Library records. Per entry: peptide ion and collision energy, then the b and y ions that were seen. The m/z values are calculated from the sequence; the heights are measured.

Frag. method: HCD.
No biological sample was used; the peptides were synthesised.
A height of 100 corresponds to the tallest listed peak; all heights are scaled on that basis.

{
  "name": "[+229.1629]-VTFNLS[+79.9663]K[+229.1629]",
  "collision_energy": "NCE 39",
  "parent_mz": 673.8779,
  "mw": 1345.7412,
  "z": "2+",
  "ions": [[329.239,100,"b1"],[376.276,76,"y1"],[430.286,57,"b2"],[577.355,26,"b3"],[691.398,42,"b4"],[804.482,12,"b5"]]
}

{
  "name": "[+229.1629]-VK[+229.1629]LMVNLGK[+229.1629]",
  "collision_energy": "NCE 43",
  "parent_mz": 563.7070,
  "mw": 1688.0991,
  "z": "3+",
  "ions": [[329.239,48,"b1"],[343.752,85,"b2^2"],[376.276,36,"y1"],[400.294,100,"b3^2"],[433.297,96,"y2"],[465.814,83,"b4^2"],[515.348,21,"b5^2"],[546.381,40,"y3"],[572.370,38,"b6^2"],[628.912,2,"b7^2"],[657.423,1,"b8^2"],[660.424,50,"y4"],[680.941,6,"y8^2"],[686.497,33,"b2"],[759.493,26,"y5"],[799.581,25,"b3"],[890.533,17,"y6"],[930.621,18,"b4"],[1003.617,10,"y7"],[1029.689,5,"b5"],[1143.732,11,"b6"]]
}

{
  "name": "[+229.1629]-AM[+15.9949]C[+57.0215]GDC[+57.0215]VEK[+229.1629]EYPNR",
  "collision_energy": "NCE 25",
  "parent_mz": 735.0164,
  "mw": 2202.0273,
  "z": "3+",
  "ions": [[175.119,15,"y1"],[301.207,8,"b1"],[386.215,10,"y3"],[448.243,2,"b2"],[518.293,27,"y6^2"],[549.278,38,"y4"],[582.814,3,"y7^2"],[632.348,3,"y8^2"],[678.321,3,"y5"],[712.364,100,"y9^2"],[763.364,8,"b9^2"],[780.322,44,"b5"],[798.388,4,"y11^2"],[827.886,51,"b10^2"],[909.417,24,"b11^2"],[951.921,6,"y13^2"],[1014.965,15,"b13^2"]]
}

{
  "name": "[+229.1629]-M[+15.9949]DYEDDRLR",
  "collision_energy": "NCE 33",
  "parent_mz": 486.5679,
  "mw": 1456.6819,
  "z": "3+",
  "ions": [[175.119,7,"y1"],[222.656,18,"y3^2"],[280.169,100,"y4^2"],[288.203,3,"y2"],[337.683,12,"y5^2"],[377.206,1,"b1"],[402.204,1,"y6^2"],[483.736,35,"y7^2"],[492.233,8,"b2"],[541.249,4,"y8^2"],[585.750,2,"b7^2"],[655.296,1,"b3"],[784.339,1,"b4"],[899.365,4,"b5"]]
}

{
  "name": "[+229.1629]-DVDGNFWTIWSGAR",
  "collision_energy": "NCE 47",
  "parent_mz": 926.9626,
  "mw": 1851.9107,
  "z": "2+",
  "ions": [[175.119,47,"y1"],[246.156,5,"y2"],[303.178,10,"y3"],[345.197,100,"b1"],[390.210,11,"y4"],[444.266,19,"b2"],[559.292,51,"b3"],[576.289,9,"y5"],[616.314,14,"b4"],[689.373,7,"y6"],[730.357,51,"b5"],[790.421,4,"y7"],[877.425,27,"b6"],[1063.505,3,"b7"],[1164.552,2,"b8"],[1294.633,7,"y11"]]
}

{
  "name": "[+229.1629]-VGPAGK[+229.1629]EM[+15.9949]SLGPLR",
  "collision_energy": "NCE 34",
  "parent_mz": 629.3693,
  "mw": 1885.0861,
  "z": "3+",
  "ions": [[175.119,100,"y1"],[288.203,2,"y2"],[329.239,86,"b1"],[385.256,8,"y3"],[386.260,36,"b2"],[442.277,13,"y4"],[483.313,2,"b3"],[484.818,22,"b6^2"],[549.340,45,"b7^2"],[554.350,8,"b4"],[555.361,19,"y5"],[611.371,4,"b5"],[622.857,6,"b8^2"],[638.368,1,"y9^2"],[642.393,13,"y6"],[666.373,11,"b9^2"],[666.879,11,"y10^2"],[722.915,12,"b10^2"],[750.924,8,"y12^2"],[751.426,26,"b11^2"],[779.435,20,"y13^2"],[789.429,3,"y7"],[856.495,11,"b13^2"]]
}

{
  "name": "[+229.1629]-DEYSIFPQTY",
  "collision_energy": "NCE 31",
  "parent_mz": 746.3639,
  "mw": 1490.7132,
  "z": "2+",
  "ions": [[182.081,11,"y1"],[283.129,21,"y2"],[345.197,3,"b1"],[411.187,2,"y3"],[474.240,8,"b2"],[508.240,23,"y4"],[637.303,11,"b3"],[655.309,5,"y5"],[724.335,46,"b4"],[837.419,85,"b5"],[984.488,100,"b6"],[1081.540,1,"b7"],[1209.599,8,"b8"]]
}

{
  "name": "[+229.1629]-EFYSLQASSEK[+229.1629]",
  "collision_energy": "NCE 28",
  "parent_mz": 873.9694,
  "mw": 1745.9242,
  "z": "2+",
  "ions": [[359.213,100,"b1"],[376.276,89,"y1"],[505.318,26,"y2"],[506.281,72,"b2"],[592.350,37,"y3"],[669.345,69,"b3"],[679.382,68,"y4"],[750.419,83,"y5"],[756.377,56,"b4"],[869.461,57,"b5"],[878.478,77,"y6"],[991.562,33,"y7"],[997.519,51,"b6"],[1068.556,31,"b7"],[1078.594,47,"y8"],[1155.588,14,"b8"],[1241.657,29,"y9"],[1371.663,15,"b10"],[1388.726,25,"y10"]]
}

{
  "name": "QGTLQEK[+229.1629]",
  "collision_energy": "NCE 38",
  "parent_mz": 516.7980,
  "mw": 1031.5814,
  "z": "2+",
  "ions": [[186.087,18,"b2"],[287.135,17,"b3"],[376.276,75,"y1"],[505.318,100,"y2"],[633.377,67,"y3"],[746.461,30,"y4"],[847.509,9,"y5"]]
}

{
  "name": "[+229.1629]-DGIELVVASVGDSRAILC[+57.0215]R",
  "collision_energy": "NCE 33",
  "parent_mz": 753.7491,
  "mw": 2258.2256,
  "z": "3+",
  "ions": [[175.119,22,"y1"],[335.150,2,"y2"],[345.197,12,"b1"],[402.219,5,"b2"],[438.248,100,"y7^2"],[448.234,5,"y3"],[495.761,2,"y8^2"],[515.303,10,"b3"],[561.318,5,"y4"],[617.322,2,"y11^2"],[632.355,10,"y5"],[644.345,27,"b4"],[652.841,5,"y12^2"],[702.375,5,"y13^2"],[751.909,2,"y14^2"],[757.429,39,"b5"],[808.451,7,"y15^2"],[814.446,5,"b14^2"],[856.498,34,"b6"],[872.972,7,"y16^2"],[875.488,7,"y7"],[906.507,5,"b16^2"],[929.514,5,"y17^2"],[955.566,12,"b7"],[958.025,22,"y18^2"],[963.049,5,"b17^2"],[1026.603,7,"b8"],[1043.064,12,"b18^2"],[1113.635,5,"b9"],[1384.752,15,"b12"]]
}